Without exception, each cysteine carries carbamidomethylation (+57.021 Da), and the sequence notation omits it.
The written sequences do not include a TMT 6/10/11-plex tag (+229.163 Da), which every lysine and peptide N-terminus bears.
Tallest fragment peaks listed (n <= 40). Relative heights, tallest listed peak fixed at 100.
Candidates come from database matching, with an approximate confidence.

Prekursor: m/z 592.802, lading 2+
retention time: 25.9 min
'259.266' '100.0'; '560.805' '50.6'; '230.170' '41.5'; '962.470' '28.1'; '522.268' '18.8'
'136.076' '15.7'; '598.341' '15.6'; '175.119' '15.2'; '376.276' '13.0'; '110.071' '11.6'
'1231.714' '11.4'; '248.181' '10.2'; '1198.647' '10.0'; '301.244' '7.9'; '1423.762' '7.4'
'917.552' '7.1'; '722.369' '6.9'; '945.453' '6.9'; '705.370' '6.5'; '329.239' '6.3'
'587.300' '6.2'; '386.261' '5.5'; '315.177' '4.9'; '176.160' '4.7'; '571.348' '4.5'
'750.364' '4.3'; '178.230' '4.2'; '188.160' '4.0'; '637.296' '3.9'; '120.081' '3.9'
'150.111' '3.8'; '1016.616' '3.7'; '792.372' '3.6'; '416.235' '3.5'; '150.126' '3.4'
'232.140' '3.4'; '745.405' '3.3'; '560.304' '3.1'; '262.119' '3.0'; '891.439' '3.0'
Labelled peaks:
| m/z | ion |
|---|---|
| 175.119 | y1 +R |
| 416.235 | b2 +AD |
| 587.300 | b4 +GN |
| 750.364 | b5 +Y |
| 705.370 | y6-64 |
| 722.369 | a5 |
| 560.805 | precursor-64^2 |
| 136.076 | immonium Y |
| 230.170 | whole tag |
Potential peptides:
  ADGNYM(ox)IR (prob. 0.90)
Formula: C47[13C]4H82N13[15N]O16S; Calculated monoisotopic mass: 1183.5858 Da; Share of listed intensity explained: 32%; Bond coverage: 4 of 7; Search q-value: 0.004; Precursor neutral mass: 1183.589 Da; Stretches of unproven order: A1-D2, G3-N4, M6-I7

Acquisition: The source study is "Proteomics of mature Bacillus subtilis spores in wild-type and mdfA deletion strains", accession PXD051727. The sample originates from Bacillus subtilis PY79. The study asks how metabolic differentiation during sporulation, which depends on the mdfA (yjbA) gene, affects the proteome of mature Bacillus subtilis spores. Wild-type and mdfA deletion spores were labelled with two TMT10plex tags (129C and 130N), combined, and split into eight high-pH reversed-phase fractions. The digestion used trypsin. What were the spectra measured on? Orbitrap Fusion.